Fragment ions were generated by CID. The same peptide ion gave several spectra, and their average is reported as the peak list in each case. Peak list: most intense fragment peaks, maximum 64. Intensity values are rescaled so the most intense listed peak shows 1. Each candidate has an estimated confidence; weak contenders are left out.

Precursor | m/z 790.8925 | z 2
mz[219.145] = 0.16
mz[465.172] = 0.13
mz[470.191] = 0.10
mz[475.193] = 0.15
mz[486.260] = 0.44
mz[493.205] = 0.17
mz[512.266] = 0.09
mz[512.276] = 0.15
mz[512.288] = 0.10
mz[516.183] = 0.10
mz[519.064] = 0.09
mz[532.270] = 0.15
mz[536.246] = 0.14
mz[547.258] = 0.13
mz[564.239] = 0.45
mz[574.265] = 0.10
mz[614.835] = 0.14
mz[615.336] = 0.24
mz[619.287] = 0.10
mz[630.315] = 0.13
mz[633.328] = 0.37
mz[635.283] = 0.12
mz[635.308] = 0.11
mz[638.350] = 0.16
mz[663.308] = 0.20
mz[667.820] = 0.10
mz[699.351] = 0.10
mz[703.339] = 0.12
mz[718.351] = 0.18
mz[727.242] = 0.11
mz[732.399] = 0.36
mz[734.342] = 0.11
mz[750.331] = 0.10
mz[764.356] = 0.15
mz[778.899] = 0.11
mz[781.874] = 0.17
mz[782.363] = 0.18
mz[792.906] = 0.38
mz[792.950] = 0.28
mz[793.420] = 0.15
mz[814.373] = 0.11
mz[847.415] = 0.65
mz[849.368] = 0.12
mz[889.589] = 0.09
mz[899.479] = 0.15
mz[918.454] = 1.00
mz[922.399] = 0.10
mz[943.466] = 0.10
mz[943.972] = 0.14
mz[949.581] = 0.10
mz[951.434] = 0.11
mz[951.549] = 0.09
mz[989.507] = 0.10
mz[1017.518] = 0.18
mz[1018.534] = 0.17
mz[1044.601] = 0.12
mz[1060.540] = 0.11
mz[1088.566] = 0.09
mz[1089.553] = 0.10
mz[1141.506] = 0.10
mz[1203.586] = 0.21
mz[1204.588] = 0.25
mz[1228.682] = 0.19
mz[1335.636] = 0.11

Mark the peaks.
219.145 [a2+], 475.193 [b4-H2O+], 486.260 [y4+], 493.205 [b4+], 536.246 [a5+], 564.239 [b5+], 633.328 [y5+], 635.308 [a6+], 663.308 [b6+], 667.820 [y12++], 732.399 [y6+], 734.342 [b7+], 781.874 [p-H2O++], 782.363 [p-NH3++], 847.415 [y7+], 849.368 [b8+], 918.454 [y8+], 1017.518 [y9+], 1018.534 [y9+ iso1], 1088.566 [y10+], 1089.553 [y10+ iso1], 1203.586 [y11+], 1204.588 [y11+ iso1]

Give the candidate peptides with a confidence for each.
FVMDAVADVFPVDR, probability 99%